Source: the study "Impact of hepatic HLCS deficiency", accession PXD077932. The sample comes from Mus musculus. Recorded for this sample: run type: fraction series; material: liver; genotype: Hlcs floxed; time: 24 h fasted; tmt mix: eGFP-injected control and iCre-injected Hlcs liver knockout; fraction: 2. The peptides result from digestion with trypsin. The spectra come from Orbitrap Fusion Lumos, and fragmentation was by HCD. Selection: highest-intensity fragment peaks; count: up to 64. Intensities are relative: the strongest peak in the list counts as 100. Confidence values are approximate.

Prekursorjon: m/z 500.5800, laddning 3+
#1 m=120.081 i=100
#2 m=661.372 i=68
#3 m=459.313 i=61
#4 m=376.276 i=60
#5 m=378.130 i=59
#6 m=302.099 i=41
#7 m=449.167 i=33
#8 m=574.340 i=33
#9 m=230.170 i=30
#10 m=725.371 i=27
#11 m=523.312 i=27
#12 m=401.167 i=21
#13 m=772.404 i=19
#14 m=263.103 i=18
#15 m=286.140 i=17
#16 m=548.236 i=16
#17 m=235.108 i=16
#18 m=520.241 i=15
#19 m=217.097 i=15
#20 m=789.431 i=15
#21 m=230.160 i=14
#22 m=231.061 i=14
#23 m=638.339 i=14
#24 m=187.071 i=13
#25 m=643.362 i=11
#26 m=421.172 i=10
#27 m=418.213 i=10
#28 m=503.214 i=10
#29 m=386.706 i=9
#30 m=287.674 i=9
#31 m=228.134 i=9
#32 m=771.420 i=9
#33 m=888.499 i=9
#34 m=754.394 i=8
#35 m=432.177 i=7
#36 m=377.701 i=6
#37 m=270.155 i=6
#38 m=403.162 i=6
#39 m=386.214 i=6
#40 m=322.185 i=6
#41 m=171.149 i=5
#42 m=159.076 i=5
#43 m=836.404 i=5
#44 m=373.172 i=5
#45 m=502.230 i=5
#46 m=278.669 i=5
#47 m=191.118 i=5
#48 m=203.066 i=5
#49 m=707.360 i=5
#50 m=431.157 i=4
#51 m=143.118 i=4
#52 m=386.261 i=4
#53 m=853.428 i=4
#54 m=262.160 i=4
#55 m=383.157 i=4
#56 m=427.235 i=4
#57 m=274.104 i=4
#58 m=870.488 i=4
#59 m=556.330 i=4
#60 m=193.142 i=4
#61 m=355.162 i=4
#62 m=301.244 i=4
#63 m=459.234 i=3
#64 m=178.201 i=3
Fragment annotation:
120.081	immonium F
159.076	internal DA-CO
187.071	internal DA
203.066	internal SD
228.134	internal VQ
230.160	y2-CH4SO++
230.170	intact tag
231.061	internal DD
235.108	a2+
262.160	y2++
263.103	b2+
286.140	internal DAV
302.099	internal DDA
376.276	y1+
378.130	b3+
401.167	internal DDAV
418.213	y5-H2O++
421.172	a4+
431.157	b4-H2O+
449.167	b4+
459.313	y2-CH4SO+
520.241	a5+
523.312	y2+
548.236	b5+
574.340	y3-CH4SO+
638.339	y3+
661.372	y4-CH4SO+
707.360	y4-H2O+
725.371	y4+
789.431	y5-CH4SO+
836.404	y5-NH3+
853.428	y5+
888.499	y6-CH4SO+
Interpretation: FDDAVVQSDM(+15.99)K(+229.16)
Reliability: 0.99
Modifications: oxidation on M10 and a TMT 6/10/11-plex tag on K11; Theoretical neutral mass: 1498.7177 Da; Cleavages seen: 9 of 10; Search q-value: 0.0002; Protein match: Heat shock cognate 71 kDa protein (Hspa8, P63017); Position in protein: 78-88; Species: Mus musculus; Neutral mass: 1498.718 Da